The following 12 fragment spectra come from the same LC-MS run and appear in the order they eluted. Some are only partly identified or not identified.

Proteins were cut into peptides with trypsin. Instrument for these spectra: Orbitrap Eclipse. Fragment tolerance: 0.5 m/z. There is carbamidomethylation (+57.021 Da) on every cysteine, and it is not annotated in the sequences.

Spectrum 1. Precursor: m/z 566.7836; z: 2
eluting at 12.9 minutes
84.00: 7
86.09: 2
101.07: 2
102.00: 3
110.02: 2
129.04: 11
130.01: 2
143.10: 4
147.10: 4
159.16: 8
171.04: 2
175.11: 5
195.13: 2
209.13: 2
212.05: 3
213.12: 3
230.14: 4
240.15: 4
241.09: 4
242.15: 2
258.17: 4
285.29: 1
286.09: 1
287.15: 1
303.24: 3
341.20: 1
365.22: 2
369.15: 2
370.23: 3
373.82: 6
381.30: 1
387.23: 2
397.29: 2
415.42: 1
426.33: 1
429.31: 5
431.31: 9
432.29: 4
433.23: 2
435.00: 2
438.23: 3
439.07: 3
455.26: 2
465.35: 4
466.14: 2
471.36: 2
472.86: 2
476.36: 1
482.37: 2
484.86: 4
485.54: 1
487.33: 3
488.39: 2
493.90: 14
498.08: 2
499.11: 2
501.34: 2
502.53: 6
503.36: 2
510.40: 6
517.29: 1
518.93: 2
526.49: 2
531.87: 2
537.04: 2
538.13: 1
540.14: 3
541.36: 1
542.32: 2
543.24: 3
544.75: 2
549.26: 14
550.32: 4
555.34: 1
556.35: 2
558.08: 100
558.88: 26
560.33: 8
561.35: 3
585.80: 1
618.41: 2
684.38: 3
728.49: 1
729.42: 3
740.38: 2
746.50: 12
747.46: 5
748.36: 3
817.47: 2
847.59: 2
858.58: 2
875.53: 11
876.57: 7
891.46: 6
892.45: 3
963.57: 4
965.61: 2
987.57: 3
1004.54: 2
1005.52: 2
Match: AADEDEKKAR - 60%; else RTENEEQVK - 10%
More than one sequence is compatible with the scan.
Explained peaks (top candidate):
- b_2, 143.10
- y_1, 175.11
- a_3, 230.14
- b_3-H2O, 240.15
- b_3, 258.17
- b_4-H2O, 369.15
- b_4, 387.23
- y_4, 502.53
- y_4 13C, 503.36
- precursor-H2O²⁺, 558.08
- y_6-NH3, 729.42
- y_6, 746.50
- y_6 13C, 747.46
- y_7, 875.53
- y_7 13C, 876.57

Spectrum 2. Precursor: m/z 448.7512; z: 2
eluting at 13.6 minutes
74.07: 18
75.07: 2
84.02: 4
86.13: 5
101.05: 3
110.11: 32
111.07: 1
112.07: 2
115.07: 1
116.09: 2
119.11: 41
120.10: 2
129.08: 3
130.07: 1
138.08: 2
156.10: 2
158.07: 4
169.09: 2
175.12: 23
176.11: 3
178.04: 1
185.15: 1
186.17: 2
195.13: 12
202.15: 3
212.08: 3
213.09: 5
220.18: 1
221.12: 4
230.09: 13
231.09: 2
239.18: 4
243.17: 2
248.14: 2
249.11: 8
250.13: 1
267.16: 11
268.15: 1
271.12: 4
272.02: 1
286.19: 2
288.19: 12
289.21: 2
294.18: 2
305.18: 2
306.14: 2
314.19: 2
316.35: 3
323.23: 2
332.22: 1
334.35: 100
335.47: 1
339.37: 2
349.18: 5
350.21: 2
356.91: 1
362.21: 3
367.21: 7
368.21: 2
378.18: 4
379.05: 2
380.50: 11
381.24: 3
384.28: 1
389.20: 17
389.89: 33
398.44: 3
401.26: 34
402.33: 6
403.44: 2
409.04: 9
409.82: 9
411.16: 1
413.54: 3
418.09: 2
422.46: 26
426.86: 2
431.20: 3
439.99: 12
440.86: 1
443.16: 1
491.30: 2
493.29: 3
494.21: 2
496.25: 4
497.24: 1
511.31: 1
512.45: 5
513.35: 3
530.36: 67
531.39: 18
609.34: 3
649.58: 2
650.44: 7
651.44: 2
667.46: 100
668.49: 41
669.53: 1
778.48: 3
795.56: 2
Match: TQHEILR - 90%
Explained peaks:
- a_1, 74.07
- imm(L/I), 86.13
- imm(H), 110.11
- y_1-NH3, 158.07
- y_1, 175.12
- a_2, 202.15
- b_2-H2O, 212.08
- b_2-NH3, 213.09
- b_2, 230.09
- y_2, 288.19
- y_5²⁺, 334.35
- b_3-H2O, 349.18
- b_3, 367.21
- b_3 13C, 368.21
- y_6-H2O²⁺, 389.20
- y_3, 401.26
- y_3 13C, 402.33
- precursor-H2O²⁺, 439.99
- b_4, 496.25
- b_4 13C, 497.24
- y_4, 530.36
- y_4 13C, 531.39
- b_5, 609.34
- y_5-NH3, 650.44
- y_5-NH3 13C, 651.44
- y_5, 667.46
- y_5 13C, 668.49
- y_6-NH3, 778.48

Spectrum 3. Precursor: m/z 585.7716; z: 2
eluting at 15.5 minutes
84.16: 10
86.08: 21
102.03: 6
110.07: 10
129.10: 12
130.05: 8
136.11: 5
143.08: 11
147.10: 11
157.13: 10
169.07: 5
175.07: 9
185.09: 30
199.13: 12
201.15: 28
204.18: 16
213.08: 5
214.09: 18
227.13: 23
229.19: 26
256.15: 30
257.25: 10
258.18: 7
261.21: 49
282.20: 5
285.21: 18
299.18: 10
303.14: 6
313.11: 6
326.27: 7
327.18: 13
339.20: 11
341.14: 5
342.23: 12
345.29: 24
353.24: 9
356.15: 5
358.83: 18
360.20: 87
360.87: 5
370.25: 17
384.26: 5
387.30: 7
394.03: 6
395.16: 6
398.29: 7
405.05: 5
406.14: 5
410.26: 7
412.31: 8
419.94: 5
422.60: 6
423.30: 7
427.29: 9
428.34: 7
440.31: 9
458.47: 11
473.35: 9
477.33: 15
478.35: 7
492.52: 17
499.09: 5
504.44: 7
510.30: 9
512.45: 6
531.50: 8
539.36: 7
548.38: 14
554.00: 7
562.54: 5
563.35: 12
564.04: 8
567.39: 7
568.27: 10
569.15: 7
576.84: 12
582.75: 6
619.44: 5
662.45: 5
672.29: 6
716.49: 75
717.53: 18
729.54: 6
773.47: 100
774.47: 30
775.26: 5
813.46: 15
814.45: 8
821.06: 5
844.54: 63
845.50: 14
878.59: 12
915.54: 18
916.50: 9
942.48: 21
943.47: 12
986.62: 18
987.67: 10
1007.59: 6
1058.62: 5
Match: VEESYAM[+15.9949]PTK - 85%
Explained peaks:
- y_1-H2O, 129.10
- imm(Y), 136.11
- y_1, 147.10
- a_2, 201.15
- b_2, 229.19
- y_5²⁺, 282.20
- y_3, 345.29
- b_4-H2O, 427.29
- y_5, 563.35
- precursor-H2O²⁺, 576.84
- y_7, 813.46
- y_7 13C, 814.45
- y_8, 942.48
- y_8 13C, 943.47

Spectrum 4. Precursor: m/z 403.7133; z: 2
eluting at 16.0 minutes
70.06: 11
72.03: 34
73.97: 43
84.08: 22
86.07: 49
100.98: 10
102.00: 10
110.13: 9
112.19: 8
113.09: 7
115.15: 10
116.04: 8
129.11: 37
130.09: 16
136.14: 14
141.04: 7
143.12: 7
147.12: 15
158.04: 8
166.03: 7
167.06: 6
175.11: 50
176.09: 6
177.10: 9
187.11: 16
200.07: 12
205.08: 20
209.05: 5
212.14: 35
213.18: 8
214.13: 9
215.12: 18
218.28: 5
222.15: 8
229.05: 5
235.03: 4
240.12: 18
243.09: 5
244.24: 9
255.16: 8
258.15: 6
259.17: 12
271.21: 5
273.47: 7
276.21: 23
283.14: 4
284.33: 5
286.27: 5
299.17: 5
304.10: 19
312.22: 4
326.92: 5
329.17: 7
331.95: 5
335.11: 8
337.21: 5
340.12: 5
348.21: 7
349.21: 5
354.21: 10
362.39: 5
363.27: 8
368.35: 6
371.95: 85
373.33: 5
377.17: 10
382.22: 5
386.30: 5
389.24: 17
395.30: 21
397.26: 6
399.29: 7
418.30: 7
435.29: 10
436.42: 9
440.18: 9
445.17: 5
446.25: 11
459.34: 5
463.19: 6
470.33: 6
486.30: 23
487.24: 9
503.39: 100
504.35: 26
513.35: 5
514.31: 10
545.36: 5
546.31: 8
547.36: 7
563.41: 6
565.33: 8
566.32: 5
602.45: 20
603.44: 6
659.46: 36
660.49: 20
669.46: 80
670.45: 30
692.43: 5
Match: M[+15.9949]GVNLTR - 95%
Explained peaks:
- imm(V), 72.03
- imm(L/I), 86.07
- y_1, 175.11
- a_2, 177.10
- b_2-H2O, 187.11
- b_2, 205.08
- y_2-H2O, 258.15
- y_2-NH3, 259.17
- y_2 or a_3, 276.21
- b_3, 304.10
- y_3, 389.24
- b_4, 418.30
- y_4-NH3, 486.30
- y_4-NH3 13C, 487.24
- y_4, 503.39
- y_4 13C, 504.35
- b_5-H2O, 513.35
- y_5, 602.45
- y_5 13C, 603.44
- y_6, 659.46
- y_6 13C, 660.49

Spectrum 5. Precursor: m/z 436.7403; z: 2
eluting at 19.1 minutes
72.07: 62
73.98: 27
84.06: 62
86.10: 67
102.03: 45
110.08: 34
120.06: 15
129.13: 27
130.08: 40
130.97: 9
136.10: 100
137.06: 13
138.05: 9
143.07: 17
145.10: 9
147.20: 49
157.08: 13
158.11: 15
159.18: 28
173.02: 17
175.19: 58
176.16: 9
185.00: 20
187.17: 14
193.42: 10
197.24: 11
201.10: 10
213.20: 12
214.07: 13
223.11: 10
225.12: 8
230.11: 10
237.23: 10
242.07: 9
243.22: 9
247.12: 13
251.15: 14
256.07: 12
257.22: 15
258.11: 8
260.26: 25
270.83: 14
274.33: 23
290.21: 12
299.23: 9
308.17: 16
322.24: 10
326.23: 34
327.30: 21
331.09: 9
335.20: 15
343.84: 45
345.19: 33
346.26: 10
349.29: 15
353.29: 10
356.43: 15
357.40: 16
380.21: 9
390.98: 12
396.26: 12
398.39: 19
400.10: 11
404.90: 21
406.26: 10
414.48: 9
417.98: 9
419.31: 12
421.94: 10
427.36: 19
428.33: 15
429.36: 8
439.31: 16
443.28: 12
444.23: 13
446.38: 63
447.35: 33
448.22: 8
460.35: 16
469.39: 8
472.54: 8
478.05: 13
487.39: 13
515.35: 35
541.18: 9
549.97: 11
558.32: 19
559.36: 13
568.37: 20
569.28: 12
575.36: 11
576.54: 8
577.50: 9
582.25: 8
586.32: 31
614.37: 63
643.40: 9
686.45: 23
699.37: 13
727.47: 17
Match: SPLELGEK - 40%
Explained peaks:
- imm(L/I), 86.10
- y_1-H2O, 129.13
- y_1, 147.20
- a_2, 157.08
- b_2, 185.00
- y_6²⁺, 345.19
- b_4, 427.36
- y_4, 446.38
- y_5, 575.36

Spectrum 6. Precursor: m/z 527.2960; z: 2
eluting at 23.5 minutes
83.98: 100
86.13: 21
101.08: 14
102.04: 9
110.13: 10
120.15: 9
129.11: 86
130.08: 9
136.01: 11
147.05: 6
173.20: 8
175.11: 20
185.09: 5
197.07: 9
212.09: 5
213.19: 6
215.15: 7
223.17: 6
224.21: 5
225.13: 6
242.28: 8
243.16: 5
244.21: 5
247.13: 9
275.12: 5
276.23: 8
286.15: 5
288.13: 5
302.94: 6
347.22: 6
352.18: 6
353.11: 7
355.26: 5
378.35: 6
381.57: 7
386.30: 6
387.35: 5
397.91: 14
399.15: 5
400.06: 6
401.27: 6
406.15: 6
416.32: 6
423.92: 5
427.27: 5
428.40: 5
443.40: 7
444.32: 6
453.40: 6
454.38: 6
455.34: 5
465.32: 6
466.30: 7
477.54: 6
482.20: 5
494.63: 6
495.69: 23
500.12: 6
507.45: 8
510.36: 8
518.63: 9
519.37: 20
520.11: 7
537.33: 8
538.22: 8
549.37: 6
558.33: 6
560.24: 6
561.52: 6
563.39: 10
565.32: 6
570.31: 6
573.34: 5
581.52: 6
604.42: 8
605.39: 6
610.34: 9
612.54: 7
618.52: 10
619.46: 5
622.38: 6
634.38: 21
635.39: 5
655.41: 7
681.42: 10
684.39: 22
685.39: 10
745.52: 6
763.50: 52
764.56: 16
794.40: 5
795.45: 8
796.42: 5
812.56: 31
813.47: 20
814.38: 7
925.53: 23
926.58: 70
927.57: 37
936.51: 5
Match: KLQFAAGYR - 98%
Explained peaks:
- imm(L/I), 86.13
- a_1, 101.08
- imm(F), 120.15
- imm(Y), 136.01
- y_1, 175.11
- b_2-NH3, 225.13
- b_2, 242.28
- b_3-H2O, 352.18
- y_4, 466.30
- precursor-H2O²⁺, 518.63
- y_5, 537.33
- b_5-H2O, 570.31
- y_6, 684.39
- y_6 13C, 685.39
- y_7-NH3, 795.45
- y_7-NH3 13C, 796.42
- y_7, 812.56
- y_7 13C, 813.47
- y_8, 925.53

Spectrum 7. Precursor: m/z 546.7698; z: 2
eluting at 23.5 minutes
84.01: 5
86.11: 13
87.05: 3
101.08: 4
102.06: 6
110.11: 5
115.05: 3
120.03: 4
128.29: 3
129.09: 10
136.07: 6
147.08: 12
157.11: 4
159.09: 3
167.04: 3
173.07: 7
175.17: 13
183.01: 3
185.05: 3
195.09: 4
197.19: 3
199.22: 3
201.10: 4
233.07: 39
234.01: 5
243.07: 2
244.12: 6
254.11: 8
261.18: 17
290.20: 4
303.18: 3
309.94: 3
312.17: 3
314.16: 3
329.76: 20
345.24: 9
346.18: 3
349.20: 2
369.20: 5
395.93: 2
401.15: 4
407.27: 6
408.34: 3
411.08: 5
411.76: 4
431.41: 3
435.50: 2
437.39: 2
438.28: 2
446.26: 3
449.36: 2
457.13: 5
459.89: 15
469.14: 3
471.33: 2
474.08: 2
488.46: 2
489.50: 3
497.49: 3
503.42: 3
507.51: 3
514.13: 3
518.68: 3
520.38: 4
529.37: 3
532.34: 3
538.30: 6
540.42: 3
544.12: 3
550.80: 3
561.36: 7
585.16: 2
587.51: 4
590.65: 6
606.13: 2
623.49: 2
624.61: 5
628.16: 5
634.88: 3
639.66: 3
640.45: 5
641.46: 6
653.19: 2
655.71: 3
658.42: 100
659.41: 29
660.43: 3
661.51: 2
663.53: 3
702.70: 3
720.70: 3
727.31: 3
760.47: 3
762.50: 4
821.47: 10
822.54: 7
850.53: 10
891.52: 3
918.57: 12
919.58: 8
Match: SSPYPTDVAR - 98%
Explained peaks:
- imm(Y), 136.07
- a_2, 147.08
- b_2 or y_1, 175.17
- b_3-H2O, 254.11
- y_6²⁺, 329.76
- y_3, 345.24
- a_4, 407.27
- y_8²⁺, 459.89
- b_5, 532.34
- y_5, 561.36
- y_6, 658.42
- y_6 13C, 659.41
- y_7, 821.47
- y_8, 918.57
- y_8 13C, 919.58

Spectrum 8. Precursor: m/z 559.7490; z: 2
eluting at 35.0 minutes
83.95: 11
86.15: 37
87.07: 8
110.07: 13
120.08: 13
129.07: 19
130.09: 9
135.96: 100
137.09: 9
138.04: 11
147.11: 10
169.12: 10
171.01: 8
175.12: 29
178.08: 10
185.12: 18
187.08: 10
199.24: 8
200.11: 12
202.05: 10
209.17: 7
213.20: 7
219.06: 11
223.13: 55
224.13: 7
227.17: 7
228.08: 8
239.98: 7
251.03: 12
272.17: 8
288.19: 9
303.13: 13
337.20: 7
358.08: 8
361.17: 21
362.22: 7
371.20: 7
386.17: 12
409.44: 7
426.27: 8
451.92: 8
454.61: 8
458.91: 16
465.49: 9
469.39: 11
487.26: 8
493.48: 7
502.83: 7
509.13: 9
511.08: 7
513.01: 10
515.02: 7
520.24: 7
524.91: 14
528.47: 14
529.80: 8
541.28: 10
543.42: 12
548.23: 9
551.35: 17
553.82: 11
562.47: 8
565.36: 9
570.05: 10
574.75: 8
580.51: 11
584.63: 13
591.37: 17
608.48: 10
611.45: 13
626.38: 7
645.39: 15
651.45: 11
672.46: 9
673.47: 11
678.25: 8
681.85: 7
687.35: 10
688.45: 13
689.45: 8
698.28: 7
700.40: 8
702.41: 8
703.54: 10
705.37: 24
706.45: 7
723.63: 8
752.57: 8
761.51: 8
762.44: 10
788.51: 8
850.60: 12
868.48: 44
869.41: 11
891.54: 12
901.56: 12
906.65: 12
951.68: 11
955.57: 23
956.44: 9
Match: YSYNTEWR - 90%
Explained peaks:
- y_1, 175.12
- a_2, 223.13
- b_2, 251.03
- y_2, 361.17
- y_2 13C, 362.22
- a_3, 386.17
- y_4, 591.37
- y_5, 705.37
- y_5 13C, 706.45
- y_6, 868.48
- y_6 13C, 869.41
- y_7, 955.57
- y_7 13C, 956.44

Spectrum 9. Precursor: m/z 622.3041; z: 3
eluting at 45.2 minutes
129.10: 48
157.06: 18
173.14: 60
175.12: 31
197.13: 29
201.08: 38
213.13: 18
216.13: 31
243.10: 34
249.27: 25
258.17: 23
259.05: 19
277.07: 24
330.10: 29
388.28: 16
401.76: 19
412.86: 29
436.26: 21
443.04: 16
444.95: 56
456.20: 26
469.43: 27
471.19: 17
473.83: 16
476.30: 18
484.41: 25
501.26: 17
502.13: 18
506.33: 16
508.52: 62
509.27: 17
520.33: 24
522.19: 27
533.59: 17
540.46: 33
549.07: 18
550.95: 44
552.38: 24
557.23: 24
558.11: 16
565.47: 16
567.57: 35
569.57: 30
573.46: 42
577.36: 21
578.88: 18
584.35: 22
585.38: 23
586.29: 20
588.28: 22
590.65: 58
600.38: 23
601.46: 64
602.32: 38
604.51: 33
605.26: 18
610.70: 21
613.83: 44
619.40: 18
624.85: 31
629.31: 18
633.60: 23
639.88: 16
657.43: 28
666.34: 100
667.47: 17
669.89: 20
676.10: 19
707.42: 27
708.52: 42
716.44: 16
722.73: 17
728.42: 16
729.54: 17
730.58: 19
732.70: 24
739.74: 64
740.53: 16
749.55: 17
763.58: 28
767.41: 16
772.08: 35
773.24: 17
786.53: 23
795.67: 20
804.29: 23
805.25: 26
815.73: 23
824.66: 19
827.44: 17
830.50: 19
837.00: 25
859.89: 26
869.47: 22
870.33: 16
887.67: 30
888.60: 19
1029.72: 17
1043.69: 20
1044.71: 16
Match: FQEFSPNYMGLEFKK - 50%
Explained peaks:
- y_1-H2O, 129.10
- b_2-H2O or y_2-NH3, 258.17
- y_8²⁺, 508.52
- b_4, 552.38
- y_9²⁺, 565.47
- b_10²⁺, 601.46
- y_10²⁺, 613.83
- y_11²⁺, 657.43
- y_13²⁺ or b_13²⁺, 795.67
- b_14²⁺ or y_14²⁺, 859.89

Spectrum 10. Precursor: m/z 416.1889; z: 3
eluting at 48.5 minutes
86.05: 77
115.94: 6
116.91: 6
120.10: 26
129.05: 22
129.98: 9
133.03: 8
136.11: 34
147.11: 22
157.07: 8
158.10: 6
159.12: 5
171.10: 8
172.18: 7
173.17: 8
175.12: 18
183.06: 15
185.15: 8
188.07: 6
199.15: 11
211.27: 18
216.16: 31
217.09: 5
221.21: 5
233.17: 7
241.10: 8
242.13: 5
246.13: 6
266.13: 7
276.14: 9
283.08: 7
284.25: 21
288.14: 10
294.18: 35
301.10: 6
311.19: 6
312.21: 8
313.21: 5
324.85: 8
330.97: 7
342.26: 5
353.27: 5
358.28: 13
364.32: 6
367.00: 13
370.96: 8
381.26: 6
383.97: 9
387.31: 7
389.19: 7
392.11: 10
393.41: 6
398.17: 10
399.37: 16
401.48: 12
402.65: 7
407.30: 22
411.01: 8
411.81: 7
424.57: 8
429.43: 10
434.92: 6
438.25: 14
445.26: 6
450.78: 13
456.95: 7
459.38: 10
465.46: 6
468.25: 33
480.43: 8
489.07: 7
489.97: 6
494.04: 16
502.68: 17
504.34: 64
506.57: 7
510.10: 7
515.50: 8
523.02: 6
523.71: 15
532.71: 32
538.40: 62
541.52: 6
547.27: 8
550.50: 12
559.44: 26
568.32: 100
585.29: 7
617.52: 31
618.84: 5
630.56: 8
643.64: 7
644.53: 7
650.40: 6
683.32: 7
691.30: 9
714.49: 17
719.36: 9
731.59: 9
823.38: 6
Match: QSRCM[+15.9949]QQHR - 65%
Explained peaks:
- y_1-H2O or y_2²⁺, 157.07
- y_1, 175.12
- b_2-NH3, 199.15
- b_2, 216.16
- y_2-H2O, 294.18
- y_2, 312.21
- y_5²⁺ or b_8³⁺, 358.28
- y_6²⁺, 438.25
- b_7-H2O²⁺, 459.38
- b_7²⁺, 468.25
- y_4, 568.32

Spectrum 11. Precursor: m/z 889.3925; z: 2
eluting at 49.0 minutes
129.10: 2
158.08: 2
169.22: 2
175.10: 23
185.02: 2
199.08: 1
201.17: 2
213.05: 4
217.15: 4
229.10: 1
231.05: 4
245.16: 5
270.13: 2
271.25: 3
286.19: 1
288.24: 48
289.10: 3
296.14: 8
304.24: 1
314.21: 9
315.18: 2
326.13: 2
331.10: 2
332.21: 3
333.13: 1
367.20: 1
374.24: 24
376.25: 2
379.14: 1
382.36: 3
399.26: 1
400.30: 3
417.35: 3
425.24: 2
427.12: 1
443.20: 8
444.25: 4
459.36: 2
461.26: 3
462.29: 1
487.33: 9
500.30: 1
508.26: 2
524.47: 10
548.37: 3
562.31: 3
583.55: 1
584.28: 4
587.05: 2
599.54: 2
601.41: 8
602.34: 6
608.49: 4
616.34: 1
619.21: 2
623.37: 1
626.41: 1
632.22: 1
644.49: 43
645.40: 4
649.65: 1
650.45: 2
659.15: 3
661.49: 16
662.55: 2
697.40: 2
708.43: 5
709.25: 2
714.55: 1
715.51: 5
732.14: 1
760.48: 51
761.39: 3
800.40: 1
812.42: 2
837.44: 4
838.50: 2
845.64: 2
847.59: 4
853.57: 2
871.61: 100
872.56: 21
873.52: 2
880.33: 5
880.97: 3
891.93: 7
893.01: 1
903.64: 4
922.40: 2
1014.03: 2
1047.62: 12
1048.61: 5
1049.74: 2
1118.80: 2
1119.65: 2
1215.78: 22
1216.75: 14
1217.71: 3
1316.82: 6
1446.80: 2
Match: DDGQADSEVLGECARR - 55%
Explained peaks:
- y_1, 175.10
- b_2, 231.05
- b_3-H2O, 270.13
- b_3, 288.24
- y_2-NH3, 314.21
- a_5, 459.36
- b_5, 487.33
- y_4, 562.31
- b_6-H2O, 584.28
- b_6, 602.34
- a_7, 661.49

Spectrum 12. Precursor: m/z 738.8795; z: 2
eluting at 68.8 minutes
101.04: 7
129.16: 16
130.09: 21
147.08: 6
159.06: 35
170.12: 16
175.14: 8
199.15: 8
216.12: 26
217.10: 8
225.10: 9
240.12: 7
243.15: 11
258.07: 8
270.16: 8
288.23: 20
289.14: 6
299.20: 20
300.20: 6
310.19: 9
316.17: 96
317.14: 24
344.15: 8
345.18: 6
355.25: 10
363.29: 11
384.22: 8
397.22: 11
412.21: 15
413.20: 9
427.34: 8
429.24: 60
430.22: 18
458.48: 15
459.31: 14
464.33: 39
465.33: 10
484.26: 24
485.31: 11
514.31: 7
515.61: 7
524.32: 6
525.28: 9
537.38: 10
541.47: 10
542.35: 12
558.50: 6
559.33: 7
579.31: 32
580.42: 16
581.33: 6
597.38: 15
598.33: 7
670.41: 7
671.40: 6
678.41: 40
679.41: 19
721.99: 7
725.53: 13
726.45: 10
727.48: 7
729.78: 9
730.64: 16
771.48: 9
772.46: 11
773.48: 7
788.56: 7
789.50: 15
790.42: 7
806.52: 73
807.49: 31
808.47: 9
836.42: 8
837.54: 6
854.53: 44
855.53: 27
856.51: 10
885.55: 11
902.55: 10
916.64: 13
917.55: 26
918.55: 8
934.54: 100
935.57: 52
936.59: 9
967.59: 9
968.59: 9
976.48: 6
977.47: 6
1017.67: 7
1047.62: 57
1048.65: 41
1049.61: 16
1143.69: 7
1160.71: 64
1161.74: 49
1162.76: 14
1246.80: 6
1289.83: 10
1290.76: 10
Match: WELLQQVDTSTR at M+1 - 90%
Explained peaks:
- y_1, 175.14
- a_2, 288.23
- b_2, 316.17
- y_3, 363.29
- b_3, 429.24
- b_3 13C, 430.22
- y_4, 464.33
- y_4 13C, 465.33
- a_4, 514.31
- b_4, 542.35
- y_5, 579.31
- y_5 13C, 580.42
- b_5, 670.41
- y_6, 678.41
- y_6 13C, 679.41
- y_7-H2O, 788.56
- y_7, 806.52
- y_7 13C, 807.49
- y_8-NH3, 917.55
- y_8-NH3 13C, 918.55
- y_8, 934.54
- y_8 13C, 935.57
- y_9, 1047.62
- y_9 13C, 1048.65
- y_10-NH3, 1143.69
- y_10, 1160.71
- y_10 13C, 1161.74
- y_11, 1289.83
- y_11 13C, 1290.76